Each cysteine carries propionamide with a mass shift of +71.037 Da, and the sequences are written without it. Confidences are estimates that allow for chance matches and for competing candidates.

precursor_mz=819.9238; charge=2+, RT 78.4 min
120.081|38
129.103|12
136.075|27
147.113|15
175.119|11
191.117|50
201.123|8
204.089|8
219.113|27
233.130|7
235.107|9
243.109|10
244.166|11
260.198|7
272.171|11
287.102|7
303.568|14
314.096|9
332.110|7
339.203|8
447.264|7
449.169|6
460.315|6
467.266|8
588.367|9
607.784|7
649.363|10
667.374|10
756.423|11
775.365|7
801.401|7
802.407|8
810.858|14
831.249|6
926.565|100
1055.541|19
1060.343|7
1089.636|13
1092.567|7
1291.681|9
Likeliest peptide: AFEDSYPQLQSIIK
Probability: 0.99
Also possible: none close
Chemical formula: C75H115N17O24
Monoisotopic mass: 1637.8301 Da
Precursor mass error: +1.8 ppm
Bonds covered: 8 of 13
Protein match: VPS35 endosomal protein-sorting factor-like (VPS35L, A0ABI0NJF3)
Organism: Bos taurus
Stretches of unproven order: A1-F2, D4-S5, P7-L9, S11-I12
Fragment assignments:
- y(1), 147.11
- y(2), 260.20
- y(4), 460.32
- y(5), 588.37
- y(8), 926.57
- y(9), 1089.64
- y(11), 1291.68
- b(2), 219.11
- y(1)-H2O, 129.10
- a(2), 191.12
- internal SI, 201.12
- internal EDS-H2O, 314.10
- internal EDS, 332.11
- internal PQL, 339.20
- internal PQLQ, 467.27
- internal PQLQSI, 667.37
- imm. F, 120.08
- imm. Y, 136.08

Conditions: Organism(s): Bos taurus. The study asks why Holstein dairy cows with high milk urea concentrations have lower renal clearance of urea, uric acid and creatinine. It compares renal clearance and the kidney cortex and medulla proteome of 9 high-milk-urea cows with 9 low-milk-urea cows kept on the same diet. Conditions of this sample: strain: German Holstein; material: kidney cortex and medulla; medium: total mixed ration, 15% crude protein. The peptides come from proteins digested with trypsin. Tandem mass spectra were obtained on Q Exactive HF.